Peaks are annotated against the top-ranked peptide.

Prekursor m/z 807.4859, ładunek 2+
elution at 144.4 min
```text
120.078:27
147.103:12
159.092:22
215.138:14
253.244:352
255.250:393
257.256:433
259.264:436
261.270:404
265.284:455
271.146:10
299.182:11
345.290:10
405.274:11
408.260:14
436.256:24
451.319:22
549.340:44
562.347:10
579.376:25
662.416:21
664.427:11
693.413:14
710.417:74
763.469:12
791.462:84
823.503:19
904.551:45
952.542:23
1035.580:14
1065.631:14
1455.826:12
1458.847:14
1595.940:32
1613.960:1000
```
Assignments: 451.319 [y(1)] | 579.376 [y(2)] | 710.417 [y(3)] | 823.503 [y(4)] | 952.542 [y(5)] | 1065.631 [y(6)] | 436.256 [b(1)] | 549.340 [b(2)] | 662.416 [b(3)] | 791.462 [b(4)] | 904.551 [b(5)] | 1035.580 [b(6)] | 562.347 [y(2)-NH3] | 408.260 [a(1)] | 763.469 [a(4)] | 1613.960 [p]
Proposed peptide: [TMTpro]-MILEIMQK[TMTpro] (90%)
Modified residues: a TMTpro tag on the N-terminus and a TMTpro tag on K8
Elemental formula: C60[13C]14H130N12[15N]4O18S2
Calculated mass: 1612.9542 Da
Mass error: +1.9 ppm
Explained intensity: 35%
Bonds covered: 7 of 7
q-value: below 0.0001
Stretches of unproven order: none

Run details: The biological material was derived from Cricetulus griseus. Conditions of this sample: run type: fraction series; strain: CHO-K1 GS; material: cells; extract: tryptic peptides, high pH reversed-phase fraction; fraction: fraction 4. The enzyme used for digestion was trypsin. The spectra were recorded on timsTOF Pro.